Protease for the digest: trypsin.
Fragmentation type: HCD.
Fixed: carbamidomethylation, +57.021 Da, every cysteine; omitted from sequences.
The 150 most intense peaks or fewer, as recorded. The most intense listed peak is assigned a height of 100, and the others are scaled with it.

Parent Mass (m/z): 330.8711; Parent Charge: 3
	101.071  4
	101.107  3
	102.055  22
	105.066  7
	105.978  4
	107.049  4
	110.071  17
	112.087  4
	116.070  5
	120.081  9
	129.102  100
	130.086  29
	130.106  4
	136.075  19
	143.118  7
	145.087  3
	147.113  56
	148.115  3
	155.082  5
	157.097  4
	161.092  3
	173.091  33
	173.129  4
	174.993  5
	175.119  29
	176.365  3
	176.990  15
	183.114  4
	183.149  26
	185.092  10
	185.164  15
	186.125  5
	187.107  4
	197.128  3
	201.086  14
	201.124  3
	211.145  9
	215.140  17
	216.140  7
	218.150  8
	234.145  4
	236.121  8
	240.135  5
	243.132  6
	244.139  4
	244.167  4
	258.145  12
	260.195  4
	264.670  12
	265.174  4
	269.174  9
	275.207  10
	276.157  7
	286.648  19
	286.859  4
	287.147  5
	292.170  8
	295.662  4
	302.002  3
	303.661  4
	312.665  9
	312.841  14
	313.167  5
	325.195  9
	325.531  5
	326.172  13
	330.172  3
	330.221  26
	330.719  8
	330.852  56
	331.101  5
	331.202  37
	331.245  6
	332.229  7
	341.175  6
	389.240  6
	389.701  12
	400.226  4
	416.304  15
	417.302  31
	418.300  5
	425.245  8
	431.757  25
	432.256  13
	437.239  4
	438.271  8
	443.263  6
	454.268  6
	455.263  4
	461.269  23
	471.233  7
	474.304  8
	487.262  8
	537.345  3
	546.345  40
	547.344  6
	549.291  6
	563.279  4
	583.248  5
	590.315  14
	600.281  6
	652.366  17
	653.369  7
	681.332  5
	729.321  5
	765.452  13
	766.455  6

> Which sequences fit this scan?
KPLDVYKK
Match confidence: 99%

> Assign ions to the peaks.
147.113  y(1)
275.207  y(2)
438.271  y(3)
537.345  y(4)
269.174  y(4) 2+
652.366  y(5)
765.452  y(6)
431.757  y(7) 2+
454.268  b(4)
129.102  y(1)-H2O
130.086  y(1)-NH3
105.066  b(2)-NH3 2+
437.239  b(4)-NH3
101.107  a(1)
325.195  precursor-NH3 3+
326.172  PLD internal
136.075  Y immonium
130.106  y(1)-H2O 13C
148.115  y(1) 13C
325.531  precursor-NH3 3+ 13C
432.256  y(7) 2+ 13C
653.369  y(5) 13C
766.455  y(6) 13C

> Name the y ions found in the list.
y1, y2, y3, y4, y5, y6 and y7.

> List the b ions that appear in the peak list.
b4.

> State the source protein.
Autotaxin (ENPP2, Q13822), residues 457 to 464.

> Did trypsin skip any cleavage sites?
1, namely after K7.